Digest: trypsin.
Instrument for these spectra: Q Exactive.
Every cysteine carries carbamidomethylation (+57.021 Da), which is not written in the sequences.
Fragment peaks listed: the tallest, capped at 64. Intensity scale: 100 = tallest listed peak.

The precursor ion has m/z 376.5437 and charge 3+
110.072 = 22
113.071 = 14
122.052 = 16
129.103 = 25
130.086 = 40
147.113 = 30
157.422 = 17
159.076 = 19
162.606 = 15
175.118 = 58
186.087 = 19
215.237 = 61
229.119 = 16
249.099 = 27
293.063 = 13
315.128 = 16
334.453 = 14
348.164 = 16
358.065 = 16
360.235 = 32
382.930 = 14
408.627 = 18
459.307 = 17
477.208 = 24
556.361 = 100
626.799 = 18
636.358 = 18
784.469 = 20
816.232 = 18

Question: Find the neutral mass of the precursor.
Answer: 1126.609 Da; that is (m/z − 1.00728) times 3.

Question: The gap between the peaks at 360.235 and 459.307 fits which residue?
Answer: The match is valine (V): gap 99.072, residue mass 99.068.

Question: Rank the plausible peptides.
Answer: ASGQEVPVGKR - near certain, 99%

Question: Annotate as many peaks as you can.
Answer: 159.076 -> b2; 175.118 -> y1; 315.128 -> GQE internal; 360.235 -> y3; 459.307 -> y4; 556.361 -> y5; 784.469 -> y7

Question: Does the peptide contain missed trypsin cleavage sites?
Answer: 1 in total, after K10.